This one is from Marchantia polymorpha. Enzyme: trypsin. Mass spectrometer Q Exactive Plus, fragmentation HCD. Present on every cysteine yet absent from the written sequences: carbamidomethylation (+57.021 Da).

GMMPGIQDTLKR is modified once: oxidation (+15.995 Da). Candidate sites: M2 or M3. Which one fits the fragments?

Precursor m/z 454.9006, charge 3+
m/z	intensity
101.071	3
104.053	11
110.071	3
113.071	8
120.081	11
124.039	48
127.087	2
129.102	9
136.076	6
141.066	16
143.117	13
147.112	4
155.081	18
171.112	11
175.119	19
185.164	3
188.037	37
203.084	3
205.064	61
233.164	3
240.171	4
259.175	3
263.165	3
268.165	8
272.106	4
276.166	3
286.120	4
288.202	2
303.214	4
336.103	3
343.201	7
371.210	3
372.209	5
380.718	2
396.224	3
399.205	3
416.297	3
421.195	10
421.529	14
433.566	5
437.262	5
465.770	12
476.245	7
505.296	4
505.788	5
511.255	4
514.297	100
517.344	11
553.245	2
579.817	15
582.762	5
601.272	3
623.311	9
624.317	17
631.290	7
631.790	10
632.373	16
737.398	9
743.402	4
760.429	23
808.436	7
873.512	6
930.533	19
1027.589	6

The ion evidence from b2 at 205.064 and y10++ at 579.817 matches a modified M2 and not a modification on M3. Assigned site M2: GM[+15.9949]MPGIQDTLKR.

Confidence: near certain, 99%
Labelled peaks: 514.297 (y9++) | 205.064 (b2) | 760.429 (y6) | 930.533 (y8) | 175.119 (y1) | 155.081 (PG internal) | 141.066 (b2-CH4SO) | 632.373 (y5) | 579.817 (y10++) | 143.117 (GI-CO internal) | 465.770 (y8++) | 517.344 (y4) | 171.112 (GI internal) | 104.053 (immonium M) | 268.165 (PGI internal) | 343.201 (y9+++) | 873.512 (y7) | 1027.589 (y9) | 433.566 (parent-CH4SO+++) | 372.209 (y6-NH3++) | 505.788 (y9-NH3++) | 437.262 (y7++) | 286.120 (MPG internal) | 505.296 (y9-H2O++) | 272.106 (b3-CH4SO) | 303.214 (y2) | 743.402 (y6-NH3) | 101.071 (immonium Q) | 396.224 (PGIQ internal) | 336.103 (b3) | 416.297 (y3) | 399.205 (MPGI internal) | 259.175 (y4++) | 380.718 (y6++) | 127.087 (PG-CO internal)